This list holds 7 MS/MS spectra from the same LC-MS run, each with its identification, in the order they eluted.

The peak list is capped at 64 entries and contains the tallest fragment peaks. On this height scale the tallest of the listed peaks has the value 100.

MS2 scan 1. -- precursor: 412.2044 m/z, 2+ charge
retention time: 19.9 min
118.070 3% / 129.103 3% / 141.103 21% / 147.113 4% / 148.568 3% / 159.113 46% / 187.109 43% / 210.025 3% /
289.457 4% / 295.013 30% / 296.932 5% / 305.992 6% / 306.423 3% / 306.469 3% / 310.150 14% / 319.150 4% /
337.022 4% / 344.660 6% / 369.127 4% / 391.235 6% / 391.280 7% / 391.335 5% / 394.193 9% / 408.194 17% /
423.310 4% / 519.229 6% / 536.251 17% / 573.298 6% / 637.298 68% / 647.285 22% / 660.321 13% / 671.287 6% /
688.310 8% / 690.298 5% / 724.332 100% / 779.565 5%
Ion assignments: y1 +K 147.113, y3 +NM(+15.99) 408.194, y4 +Q 536.251, y5 +T 637.298, y5++ 319.150, y6 +S 724.332, b2 +VS 187.109, y1-H2O 129.103, y4-NH3 519.229, y5-CH4SO 573.298, y5-H2O++ 310.150, a2 159.113
Possible sequences: {"VSTQNM(+15.99)K": 0.99}
PTMs: oxidation on M6
Cleavages seen: 5 of 6

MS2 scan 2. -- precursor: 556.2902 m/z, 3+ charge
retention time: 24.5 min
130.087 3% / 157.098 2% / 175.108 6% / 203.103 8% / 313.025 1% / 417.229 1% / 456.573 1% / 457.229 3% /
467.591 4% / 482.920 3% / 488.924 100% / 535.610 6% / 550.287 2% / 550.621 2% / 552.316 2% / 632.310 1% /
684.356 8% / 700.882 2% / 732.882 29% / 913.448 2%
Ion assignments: y6 632.310, y9 +PPS 913.448, y9++ 457.229, y13++ 684.356, y13+++ 456.573, y14++ +P 732.882, y14+++ 488.924, b2 +TT 203.103, y1-NH3 130.087, y14-CH4SO++ 700.882, b8-H2O++ 417.229, a2 175.108, parent-H2O+++ 550.287, internal-PPTQK 552.316, parent-H2O+++ isotope 550.621
Possible sequences: {"TTPPTQKPPSPPM(+15.99)SGK": 0.90}
PTMs: oxidation on M13
Cleavages seen: 4 of 15

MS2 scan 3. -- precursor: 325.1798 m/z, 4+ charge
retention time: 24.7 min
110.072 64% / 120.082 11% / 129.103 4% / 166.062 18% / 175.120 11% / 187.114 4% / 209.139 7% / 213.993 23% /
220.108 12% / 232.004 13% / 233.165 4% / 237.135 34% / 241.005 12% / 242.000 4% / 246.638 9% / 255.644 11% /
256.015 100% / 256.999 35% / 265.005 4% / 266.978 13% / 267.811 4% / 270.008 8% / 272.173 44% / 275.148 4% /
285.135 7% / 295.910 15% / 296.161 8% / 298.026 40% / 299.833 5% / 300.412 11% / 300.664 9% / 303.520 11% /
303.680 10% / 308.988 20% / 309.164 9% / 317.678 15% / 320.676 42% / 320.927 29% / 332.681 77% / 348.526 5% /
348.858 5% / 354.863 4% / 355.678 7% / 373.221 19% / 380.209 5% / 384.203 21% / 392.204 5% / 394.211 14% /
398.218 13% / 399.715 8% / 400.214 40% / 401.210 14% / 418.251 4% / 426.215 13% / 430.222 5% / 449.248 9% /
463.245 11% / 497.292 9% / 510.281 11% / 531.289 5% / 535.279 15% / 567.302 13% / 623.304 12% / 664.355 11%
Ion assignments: y1 +R 175.120, y2 +P 272.173, y3 +T 373.221, y3++ 187.114, y4 +H 510.281, y4++ 255.644, y5 +G 567.302, y6 +P 664.355, y6++ 332.681, y7++ +H 401.210, y7+++ 267.811, y9++ +FL 531.289, y10+++ +H 400.214, y10++++ 300.412, b2 +VH 237.135, b3 +F 384.203, b4 +L 497.292, b5++ +H 317.678, b8++ +PGH 463.245, b8+++ 309.164, y4-H2O++ 246.638, y5-H2O++ 275.148, y7-H2O++ 392.204, a2 209.139, parent-H2O++++ 320.676, internal-HF 285.135, internal-HFL 398.218, internal-HFLH 535.279, imm. H 110.072, imm. F 120.082, y10++++ isotope 300.664, parent-H2O++++ isotope 320.927
Possible sequences: {"VHFLHPGHTPR": 0.99}
PTMs: none
Cleavages seen: 10 of 10

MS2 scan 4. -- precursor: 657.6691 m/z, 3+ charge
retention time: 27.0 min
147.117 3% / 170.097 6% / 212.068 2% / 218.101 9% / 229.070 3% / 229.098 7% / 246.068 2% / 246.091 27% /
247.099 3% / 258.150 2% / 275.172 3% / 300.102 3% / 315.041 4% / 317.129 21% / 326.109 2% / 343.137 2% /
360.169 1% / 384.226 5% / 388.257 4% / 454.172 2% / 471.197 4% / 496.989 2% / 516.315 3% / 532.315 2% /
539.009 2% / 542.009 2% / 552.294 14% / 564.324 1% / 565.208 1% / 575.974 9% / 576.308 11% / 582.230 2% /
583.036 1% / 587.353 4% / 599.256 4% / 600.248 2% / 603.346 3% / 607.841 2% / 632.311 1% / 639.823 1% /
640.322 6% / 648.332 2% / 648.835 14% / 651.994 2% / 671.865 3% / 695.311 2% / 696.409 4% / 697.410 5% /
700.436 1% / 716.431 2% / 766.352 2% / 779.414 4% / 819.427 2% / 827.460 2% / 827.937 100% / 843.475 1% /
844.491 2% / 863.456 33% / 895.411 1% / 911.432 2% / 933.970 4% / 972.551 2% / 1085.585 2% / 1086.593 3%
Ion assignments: y10++ 564.324, y11++ +S 607.841, y12++ +Q 671.865, y14++ +SQ 779.414, y15++ +P 827.937, y15+++ 552.294, y16++ +A 863.456, y16+++ 575.974, b2 +NM 246.091, b3 +A 317.129, y15-NH3++ 819.427, b3-NH3 300.102, b12-H2O++ 640.322, parent-NH3+++ 651.994, y16+++ isotope 576.308
Possible sequences: {"NMAPSQQSPVRTASVNQR": 0.90}
PTMs: none
Cleavages seen: 6 of 17

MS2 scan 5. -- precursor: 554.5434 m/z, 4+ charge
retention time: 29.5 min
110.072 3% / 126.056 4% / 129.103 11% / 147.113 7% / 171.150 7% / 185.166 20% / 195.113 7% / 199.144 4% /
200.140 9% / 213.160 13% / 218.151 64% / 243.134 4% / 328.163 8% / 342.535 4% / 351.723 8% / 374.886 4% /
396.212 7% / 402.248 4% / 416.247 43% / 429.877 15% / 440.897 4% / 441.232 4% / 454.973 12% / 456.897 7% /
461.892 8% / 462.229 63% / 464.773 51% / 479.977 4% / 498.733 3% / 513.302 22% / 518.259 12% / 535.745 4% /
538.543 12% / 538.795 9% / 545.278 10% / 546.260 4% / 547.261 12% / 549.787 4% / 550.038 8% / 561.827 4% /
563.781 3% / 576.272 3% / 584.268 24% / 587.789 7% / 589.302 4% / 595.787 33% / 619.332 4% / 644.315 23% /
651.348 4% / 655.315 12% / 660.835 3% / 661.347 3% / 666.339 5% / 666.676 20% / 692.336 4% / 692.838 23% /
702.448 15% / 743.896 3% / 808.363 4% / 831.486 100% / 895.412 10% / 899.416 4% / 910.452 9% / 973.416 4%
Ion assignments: y1 +K 147.113, y2 +A 218.151, y6 518.259, y7 +H 655.315, y7++ 328.163, y9 +PM(+15.99) 899.416, y10++ +P 498.733, y11++ +P 547.261, y12++ +P 595.787, y13++ +P 644.315, y13+++ 429.877, y14++ +P 692.838, y14+++ 462.229, b2 +VL 213.160, b6 702.448, b6++ 351.723, b7 +E 831.486, b7++ 416.247, b8++ +P 464.773, b9++ +P 513.302, b9+++ 342.535, b10++ +P 561.827, b10+++ 374.886, b19+++ 666.676, y1-H2O 129.103, y2-H2O 200.140, a2 185.166, parent-CH4SO++++ 538.543, parent-H2O++++ 550.038, internal-PP 195.113, imm. H 110.072, parent-CH4SO++++ isotope 538.795
Possible sequences: {"VLVRPHEPPPPPPM(+15.99)HGAGDAK": 0.99}
PTMs: oxidation on M14
Cleavages seen: 12 of 20

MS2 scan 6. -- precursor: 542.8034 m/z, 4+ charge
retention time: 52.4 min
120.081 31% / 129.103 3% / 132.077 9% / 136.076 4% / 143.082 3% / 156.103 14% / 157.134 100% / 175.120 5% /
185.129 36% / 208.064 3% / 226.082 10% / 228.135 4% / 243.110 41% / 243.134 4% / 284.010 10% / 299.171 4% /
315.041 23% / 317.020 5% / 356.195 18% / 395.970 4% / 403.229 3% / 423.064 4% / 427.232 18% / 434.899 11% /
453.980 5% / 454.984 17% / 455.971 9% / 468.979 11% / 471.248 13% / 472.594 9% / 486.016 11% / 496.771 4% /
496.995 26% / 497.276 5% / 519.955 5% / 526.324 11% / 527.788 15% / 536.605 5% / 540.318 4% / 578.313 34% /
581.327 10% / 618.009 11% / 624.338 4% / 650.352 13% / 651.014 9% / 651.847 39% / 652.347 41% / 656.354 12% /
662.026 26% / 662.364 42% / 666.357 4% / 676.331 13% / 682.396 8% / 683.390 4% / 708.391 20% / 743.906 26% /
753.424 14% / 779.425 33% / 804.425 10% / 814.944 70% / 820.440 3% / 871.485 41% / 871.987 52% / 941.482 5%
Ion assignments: y1 +R 175.120, y6 676.331, y7 +K 804.425, y8 +H 941.482, y8++ 471.248, y9++ +I 527.788, y10++ +T 578.313, y11++ +F 651.847, y11+++ 434.899, y12++ +L 708.391, y12+++ 472.594, y13++ +A 743.906, y14++ +A 779.425, y14+++ 519.955, y15++ +A 814.944, y16++ +I 871.485, y16+++ 581.327, y18+++ +NQ 662.026, y18++++ 496.771, b2 +AI 185.129, b3 +N 299.171, b4 +Q 427.232, b5 +I 540.318, b7 +AA 682.396, b8 +A 753.424, a2 157.134, internal-AA 143.082, internal-IN 228.135, internal-NQ 243.110, internal-IE 243.134, internal-INQ 356.195, imm. F 120.081, y11++ isotope 652.347, y18+++ isotope 662.364, y16++ isotope 871.987
Possible sequences: {"AINQIAAALFTIHKGSIEDR": 0.99}
PTMs: none
Cleavages seen: 14 of 19

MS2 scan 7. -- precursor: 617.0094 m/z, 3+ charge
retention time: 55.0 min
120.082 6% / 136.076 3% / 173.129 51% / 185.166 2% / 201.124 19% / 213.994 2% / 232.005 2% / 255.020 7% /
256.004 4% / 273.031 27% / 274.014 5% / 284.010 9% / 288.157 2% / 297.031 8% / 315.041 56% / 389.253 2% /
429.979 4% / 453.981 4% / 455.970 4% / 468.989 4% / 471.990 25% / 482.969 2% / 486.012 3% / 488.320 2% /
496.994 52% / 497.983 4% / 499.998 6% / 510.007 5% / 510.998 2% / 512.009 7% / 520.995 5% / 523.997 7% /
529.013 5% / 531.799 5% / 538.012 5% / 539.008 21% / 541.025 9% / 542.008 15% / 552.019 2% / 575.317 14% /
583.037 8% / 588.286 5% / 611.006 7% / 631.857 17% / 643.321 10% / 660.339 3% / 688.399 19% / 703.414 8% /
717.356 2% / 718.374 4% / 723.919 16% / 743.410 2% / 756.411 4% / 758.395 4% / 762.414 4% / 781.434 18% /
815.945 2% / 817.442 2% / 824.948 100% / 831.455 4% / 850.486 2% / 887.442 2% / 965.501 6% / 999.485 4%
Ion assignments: y8++ 531.799, y9++ +S 575.317, y10++ +I 631.857, y11++ +L 688.399, y12++ +A 723.919, y13++ +D 781.434, y14++ +S 824.948, b2 +SL 201.124, b3 +S 288.157, y14-H2O++ 815.945, a2 173.129, parent-H2O+++ 611.006, imm. Y 136.076
Possible sequences: {"SLSDALISLQMVYPRR": 0.90}
PTMs: none
Cleavages seen: 7 of 15

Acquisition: Sample: Homo sapiens. Proteins were subjected to digestion with trypsin. Fragmentation was carried out by HCD.